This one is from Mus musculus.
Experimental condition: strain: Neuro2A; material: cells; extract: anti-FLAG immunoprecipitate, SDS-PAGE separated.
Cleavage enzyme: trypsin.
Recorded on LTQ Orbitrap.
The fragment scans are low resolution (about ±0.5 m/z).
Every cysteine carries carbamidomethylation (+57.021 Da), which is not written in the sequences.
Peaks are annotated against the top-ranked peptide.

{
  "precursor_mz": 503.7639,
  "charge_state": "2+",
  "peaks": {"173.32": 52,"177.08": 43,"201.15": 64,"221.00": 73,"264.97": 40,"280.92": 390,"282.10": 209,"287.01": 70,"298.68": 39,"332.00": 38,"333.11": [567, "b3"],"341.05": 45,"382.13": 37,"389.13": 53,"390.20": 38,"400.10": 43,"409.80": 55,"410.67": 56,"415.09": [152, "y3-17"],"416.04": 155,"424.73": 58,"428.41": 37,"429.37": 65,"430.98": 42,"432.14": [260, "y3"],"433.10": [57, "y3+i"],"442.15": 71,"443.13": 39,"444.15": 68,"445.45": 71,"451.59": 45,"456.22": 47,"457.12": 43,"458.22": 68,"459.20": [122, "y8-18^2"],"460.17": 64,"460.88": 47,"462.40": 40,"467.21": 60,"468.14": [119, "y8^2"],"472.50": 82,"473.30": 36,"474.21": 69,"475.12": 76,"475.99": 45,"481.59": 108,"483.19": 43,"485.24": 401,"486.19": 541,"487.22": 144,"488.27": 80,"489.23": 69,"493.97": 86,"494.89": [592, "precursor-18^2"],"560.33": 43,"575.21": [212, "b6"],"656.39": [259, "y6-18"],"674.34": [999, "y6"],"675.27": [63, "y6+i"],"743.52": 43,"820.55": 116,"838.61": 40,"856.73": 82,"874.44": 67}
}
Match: ATCGKGTRR, probability 95%
Modified residues: only the fixed ones
Formula: C38H71N17O13S
Theoretical neutral mass: 1005.5138 Da
Matched intensity: 43%
Source protein: Zinc finger protein 69 (Zfp69, A2A761)
Residues: 258-266
Taxon: Mus musculus
Neutral mass: 1005.513 Da
Order not shown by the fragments: T2-C3, G4-G6, T7-R9